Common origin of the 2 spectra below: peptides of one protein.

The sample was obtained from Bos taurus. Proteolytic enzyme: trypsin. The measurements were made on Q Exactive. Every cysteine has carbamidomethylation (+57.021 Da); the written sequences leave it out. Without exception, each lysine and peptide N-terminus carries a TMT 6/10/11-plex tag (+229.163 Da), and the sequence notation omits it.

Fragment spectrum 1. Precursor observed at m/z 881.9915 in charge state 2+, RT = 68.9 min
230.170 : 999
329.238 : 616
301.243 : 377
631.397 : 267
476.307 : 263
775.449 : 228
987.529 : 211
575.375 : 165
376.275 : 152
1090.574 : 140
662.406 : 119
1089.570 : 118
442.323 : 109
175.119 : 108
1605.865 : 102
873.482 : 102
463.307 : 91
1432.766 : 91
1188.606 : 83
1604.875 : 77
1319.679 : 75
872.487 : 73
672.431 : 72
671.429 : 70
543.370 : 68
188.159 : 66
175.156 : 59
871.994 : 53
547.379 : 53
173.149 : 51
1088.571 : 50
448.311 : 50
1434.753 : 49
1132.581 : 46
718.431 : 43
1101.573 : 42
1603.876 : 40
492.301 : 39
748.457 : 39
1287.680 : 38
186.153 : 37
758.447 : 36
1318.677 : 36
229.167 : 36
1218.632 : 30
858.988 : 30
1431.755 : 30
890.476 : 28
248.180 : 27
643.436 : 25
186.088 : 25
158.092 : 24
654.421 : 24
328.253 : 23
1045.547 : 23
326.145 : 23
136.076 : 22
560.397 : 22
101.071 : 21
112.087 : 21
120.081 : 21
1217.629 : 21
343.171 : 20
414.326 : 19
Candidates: {"VFVSNPDGSPASK": "near certain"}
Matched peaks: 120.081 imm. F, 230.170 whole tag, 301.243 a1, 329.238 b1, 376.275 y1, 448.311 a2, 463.307 y2, 476.307 b2, 547.379 a3, 575.375 b3, 631.397 y4, 662.406 b4, 718.431 y5, 775.449 y6, 873.482 precursor-NH3++, 890.476 y7, 987.529 y8, 1045.547 b8, 1101.573 y9, 1132.581 b9, 1188.606 y10, 1287.680 y11, 1434.753 y12

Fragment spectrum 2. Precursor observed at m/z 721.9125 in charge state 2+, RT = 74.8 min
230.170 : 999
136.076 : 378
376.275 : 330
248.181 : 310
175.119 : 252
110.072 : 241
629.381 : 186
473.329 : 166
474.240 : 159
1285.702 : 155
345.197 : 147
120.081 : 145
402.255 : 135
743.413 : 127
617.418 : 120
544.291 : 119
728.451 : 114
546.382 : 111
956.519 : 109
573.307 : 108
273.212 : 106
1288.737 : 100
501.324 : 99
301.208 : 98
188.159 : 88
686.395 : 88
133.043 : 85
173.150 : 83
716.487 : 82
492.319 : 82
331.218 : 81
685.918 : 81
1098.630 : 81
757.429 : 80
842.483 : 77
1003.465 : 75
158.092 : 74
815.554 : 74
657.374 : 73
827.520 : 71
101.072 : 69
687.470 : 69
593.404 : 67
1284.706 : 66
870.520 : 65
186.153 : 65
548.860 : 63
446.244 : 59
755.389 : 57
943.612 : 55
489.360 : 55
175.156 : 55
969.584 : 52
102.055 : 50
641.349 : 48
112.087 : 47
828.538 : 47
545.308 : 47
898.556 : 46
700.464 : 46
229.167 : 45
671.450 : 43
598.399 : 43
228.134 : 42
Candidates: {"DEVLGVNIQAR": "near certain"}
Matched peaks: 101.072 imm. Q, 102.055 imm. E, 112.087 imm. R-NH3, 158.092 y1-NH3, 175.119 y1, 230.170 whole tag, 345.197 b1, 446.244 a2, 474.240 b2, 545.308 a3, 573.307 b3, 686.395 b4, 743.413 b5, 757.429 y7, 842.483 b6, 870.520 y8, 956.519 b7, 969.584 y9, 1098.630 y10
Looks chimeric with: ATVQVVAGLK/2 at m/z 722.47, with 376.275 y1, 402.255 b2, 489.360 y2, 501.324 b3, 546.382 y3, 617.418 y4, 629.381 b4, 716.487 y5, 728.451 b5, 815.554 y6, 827.520 b6, 898.556 b7, 943.612 y7

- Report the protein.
  Complement C3 (LOC528040, E1B805).